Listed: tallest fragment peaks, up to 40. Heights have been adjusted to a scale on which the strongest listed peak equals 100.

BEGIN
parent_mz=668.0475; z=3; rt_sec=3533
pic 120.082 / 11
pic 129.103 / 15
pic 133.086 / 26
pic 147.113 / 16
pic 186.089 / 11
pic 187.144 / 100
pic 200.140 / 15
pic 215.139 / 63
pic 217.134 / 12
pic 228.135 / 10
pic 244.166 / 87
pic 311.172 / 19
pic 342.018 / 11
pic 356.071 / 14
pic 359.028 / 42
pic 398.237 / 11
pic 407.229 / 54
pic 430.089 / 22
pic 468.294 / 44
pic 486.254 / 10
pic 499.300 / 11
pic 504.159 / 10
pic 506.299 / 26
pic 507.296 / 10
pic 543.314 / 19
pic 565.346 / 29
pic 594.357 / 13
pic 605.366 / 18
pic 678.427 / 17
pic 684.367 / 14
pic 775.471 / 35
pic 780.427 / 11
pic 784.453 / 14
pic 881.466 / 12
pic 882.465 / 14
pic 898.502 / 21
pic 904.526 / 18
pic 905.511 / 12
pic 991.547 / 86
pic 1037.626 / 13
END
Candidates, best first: {"TILNTLQNISEGLVVYPK": "99%"}
PTMs: none
Theoretical neutral mass: 2001.1146 Da
Error: +3.0 ppm
Backbone bonds with an ion: 11 of 17
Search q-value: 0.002
Measured neutral mass: 2001.121 Da
Termini: one end was not made by the enzyme
Order not shown by the fragments: T1-I2, L3-T5, L6-Q7, S10-E11, G12-L13
Fragment assignments: 187.144 -> a2; 244.166 -> y2; 991.547 -> y9; 215.139 -> b2; 407.229 -> y3; 775.471 -> y7; 506.299 -> y4; 898.502 -> b8; 543.314 -> b5; 605.366 -> y5; 147.113 -> y1; 200.140 -> internal LN-CO; 129.103 -> y1-H2O; 784.453 -> b7; 881.466 -> b8-NH3; 228.135 -> internal LN

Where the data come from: Sample origin: Homo sapiens. The protease used was trypsin. MS/MS on Q Exactive, fragmentation by HCD.